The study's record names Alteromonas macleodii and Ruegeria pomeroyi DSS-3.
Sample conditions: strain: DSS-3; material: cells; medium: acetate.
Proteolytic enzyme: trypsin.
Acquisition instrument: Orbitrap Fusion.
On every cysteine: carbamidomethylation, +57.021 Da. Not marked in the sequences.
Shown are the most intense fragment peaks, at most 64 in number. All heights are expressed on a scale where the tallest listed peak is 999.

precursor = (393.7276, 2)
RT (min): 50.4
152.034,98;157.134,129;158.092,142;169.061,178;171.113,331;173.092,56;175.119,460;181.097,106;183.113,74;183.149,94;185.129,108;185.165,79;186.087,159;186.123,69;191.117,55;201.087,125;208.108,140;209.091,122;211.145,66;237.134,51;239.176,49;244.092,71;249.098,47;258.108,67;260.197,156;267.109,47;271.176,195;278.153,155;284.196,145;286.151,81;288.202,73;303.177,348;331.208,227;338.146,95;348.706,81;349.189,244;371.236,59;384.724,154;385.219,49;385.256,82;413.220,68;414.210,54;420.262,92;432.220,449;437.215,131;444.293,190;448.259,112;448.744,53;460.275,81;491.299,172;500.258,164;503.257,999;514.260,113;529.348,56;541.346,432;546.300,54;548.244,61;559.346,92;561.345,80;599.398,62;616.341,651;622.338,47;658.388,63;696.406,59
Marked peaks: [(157.134, "internal LA-28"), (158.092, "y1-17"), (171.113, "b2"), (173.092, "internal AE-28"), (175.119, "y1"), (185.129, "internal LA"), (201.087, "internal AE"), (258.108, "internal AEG"), (284.196, "b3"), (286.151, "y3-17"), (303.177, "y3"), (384.724, "prec-18^2+"), (414.210, "y4-18"), (432.220, "y4"), (503.257, "y5"), (616.341, "y6")]
Candidates, best first:
  GLLAEGAR (0.99)
PTMs: none
Molecular formula: C33H59N11O11
Calculated mass: 785.4396 Da
Bonds covered: 5 of 7
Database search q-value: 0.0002
Taxon: Ruegeria pomeroyi
Measured neutral mass: 785.441 Da